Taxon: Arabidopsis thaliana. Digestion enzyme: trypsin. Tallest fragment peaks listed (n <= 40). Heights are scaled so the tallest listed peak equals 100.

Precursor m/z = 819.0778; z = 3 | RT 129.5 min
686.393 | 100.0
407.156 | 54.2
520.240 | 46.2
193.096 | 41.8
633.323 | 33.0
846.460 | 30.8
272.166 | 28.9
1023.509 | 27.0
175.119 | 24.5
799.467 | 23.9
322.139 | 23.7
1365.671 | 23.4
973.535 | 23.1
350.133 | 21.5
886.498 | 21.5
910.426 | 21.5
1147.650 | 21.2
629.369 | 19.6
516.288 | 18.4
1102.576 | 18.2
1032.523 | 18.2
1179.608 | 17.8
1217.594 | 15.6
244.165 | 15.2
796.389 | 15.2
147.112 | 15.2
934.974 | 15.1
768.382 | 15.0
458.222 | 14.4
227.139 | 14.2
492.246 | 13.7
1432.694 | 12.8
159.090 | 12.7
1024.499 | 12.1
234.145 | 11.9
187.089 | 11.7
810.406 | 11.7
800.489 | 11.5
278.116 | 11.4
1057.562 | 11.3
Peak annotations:
| m/z | ion |
|---|---|
| 175.119 | y1 |
| 193.096 | a1 |
| 322.139 | a2 |
| 350.133 | b2 |
| 407.156 | b3 |
| 492.246 | a4 |
| 516.288 | y4 |
| 520.240 | b4 |
| 629.369 | y5 |
| 633.323 | b5 |
| 686.393 | y6 |
| 796.389 | b6 |
| 799.467 | y7 |
| 886.498 | y8 |
| 910.426 | b7 |
| 973.535 | y9 |
| 1023.509 | b8 |
| 1102.576 | y10 |
| 1217.594 | y11 |
| 1432.694 | y13 |
Proposed peptide: (cam)-YEGILYNINTDESSIGLQNVR 70%